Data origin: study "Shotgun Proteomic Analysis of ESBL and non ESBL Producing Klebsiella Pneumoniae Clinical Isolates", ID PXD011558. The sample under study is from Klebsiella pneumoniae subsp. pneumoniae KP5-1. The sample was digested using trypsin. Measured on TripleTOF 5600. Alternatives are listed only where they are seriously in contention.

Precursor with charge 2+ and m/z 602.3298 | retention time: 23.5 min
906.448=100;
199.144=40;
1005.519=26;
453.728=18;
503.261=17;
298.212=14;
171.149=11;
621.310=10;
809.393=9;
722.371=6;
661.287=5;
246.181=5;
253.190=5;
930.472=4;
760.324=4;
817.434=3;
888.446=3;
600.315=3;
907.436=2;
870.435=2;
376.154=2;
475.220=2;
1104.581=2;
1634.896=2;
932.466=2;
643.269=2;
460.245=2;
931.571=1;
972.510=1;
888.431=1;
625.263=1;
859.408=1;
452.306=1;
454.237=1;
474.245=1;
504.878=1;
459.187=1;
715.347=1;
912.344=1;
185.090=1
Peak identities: y(2)+ +VK at 246.181; y(5)+ +PYD at 621.310; y(6)+ +T at 722.371; y(7)+ +S at 809.393; y(8)+ +P at 906.448; y(8)++ at 453.728; y(9)+ +V at 1005.519; y(9)++ at 503.261; y(10)+ +V at 1104.581; b(2)+ +VV at 199.144; b(3)+ +V at 298.212; y(8)-H2O+ at 888.446; a(2)+ at 171.149; int(PS) at 185.090; int(PYDV) at 475.220; y(8)++ iso1 at 454.237; y(8)+ iso1 at 907.436
Peptide: VVVPSTPYDVK 0.99
Modifications: none; Monoisotopic mass: 1202.6547 Da; Precursor mass error: -8.0 ppm; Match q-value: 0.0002; Observed mass: 1202.645 Da; Order not fixed by the main ion series: P7-D9, V10-K11